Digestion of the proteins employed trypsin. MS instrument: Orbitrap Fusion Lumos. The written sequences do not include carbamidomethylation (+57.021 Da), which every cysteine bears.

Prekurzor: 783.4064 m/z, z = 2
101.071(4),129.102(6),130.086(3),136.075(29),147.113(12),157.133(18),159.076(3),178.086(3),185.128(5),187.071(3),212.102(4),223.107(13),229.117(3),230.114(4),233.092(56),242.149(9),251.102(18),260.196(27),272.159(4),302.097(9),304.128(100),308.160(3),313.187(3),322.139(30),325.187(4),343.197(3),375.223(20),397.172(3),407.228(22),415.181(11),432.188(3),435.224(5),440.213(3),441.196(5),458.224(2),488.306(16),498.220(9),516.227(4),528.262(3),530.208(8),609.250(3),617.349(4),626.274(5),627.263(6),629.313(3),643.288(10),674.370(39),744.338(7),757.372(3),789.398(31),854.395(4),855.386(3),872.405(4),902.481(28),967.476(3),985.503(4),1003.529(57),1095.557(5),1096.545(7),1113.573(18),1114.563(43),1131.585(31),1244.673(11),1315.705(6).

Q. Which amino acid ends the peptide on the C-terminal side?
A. Residue: lysine (K).

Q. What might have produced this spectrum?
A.
1) YSAIQTLDGEIDLK, 99%

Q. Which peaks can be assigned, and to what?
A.
* 101.071 = Imm-Q
* 129.102 = y1-H2O
* 130.086 = y1-NH3
* 136.075 = Imm-Y
* 147.113 = y1
* 157.133 = internal AI-CO
* 159.076 = internal SA
* 185.128 = internal AI
* 187.071 = internal GE
* 212.102 = internal QT-H2O
* 223.107 = a2
* 229.117 = internal LD
* 230.114 = internal QT
* 233.092 = b2-H2O
* 242.149 = internal IQ
* 251.102 = b2
* 260.196 = y2
* 272.159 = internal SAI
* 302.097 = internal DGE
* 304.128 = b3-H2O
* 313.187 = internal AIQ
* 322.139 = b3
* 325.187 = internal IQT-H2O
* 343.197 = internal IQT
* 375.223 = y3
* 407.228 = a4
* 415.181 = internal LDGE
* 435.224 = b4
* 458.224 = internal QTLD
* 488.306 = y4
* 617.349 = y5
* 674.370 = y6
* 789.398 = y7
* 902.481 = y8
* 1003.529 = y9
* 1113.573 = y10-H2O
* 1114.563 = y10-NH3
* 1131.585 = y10
* 1244.673 = y11
* 1315.705 = y12

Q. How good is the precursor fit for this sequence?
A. The m/z calculates to 783.4065, so the error is -0.1 ppm.

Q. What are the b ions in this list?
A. b2, b3 and b4.

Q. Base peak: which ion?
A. You are looking at b3-H2O at m/z 304.128, which corresponds to the first 3 residues (YSA), charge 1+ after loss of water.

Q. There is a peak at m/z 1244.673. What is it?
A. At m/z 1244.673 the ion is y11, which denotes the last 11 residues (IQTLDGEIDLK), charge 1+.